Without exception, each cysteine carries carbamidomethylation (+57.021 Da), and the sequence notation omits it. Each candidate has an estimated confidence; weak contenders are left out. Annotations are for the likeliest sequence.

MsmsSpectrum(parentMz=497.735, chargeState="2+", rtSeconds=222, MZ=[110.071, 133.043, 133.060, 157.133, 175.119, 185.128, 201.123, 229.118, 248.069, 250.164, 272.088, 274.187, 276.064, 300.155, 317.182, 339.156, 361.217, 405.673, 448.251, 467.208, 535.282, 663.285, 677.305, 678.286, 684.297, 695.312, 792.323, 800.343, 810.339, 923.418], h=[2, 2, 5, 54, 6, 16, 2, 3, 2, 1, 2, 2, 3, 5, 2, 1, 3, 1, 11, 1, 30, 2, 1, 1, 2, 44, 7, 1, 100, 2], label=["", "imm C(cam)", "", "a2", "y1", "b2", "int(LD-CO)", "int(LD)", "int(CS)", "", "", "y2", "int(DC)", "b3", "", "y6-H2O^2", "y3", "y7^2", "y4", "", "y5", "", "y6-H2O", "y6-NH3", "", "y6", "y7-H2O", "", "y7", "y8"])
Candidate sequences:
- ALDCSSSVR (0.99)
Modified residues: only the fixed ones | Elemental formula: C38H67N13O16S | Theoretical neutral mass: 993.4549 Da | Intensity explained: 95% | Bonds covered: 8 of 8 | Stretches of unproven order: none

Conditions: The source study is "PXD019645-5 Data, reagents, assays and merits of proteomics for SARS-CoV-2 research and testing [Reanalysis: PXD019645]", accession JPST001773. Digestion protease: trypsin. MS instrument: Orbitrap Fusion Lumos.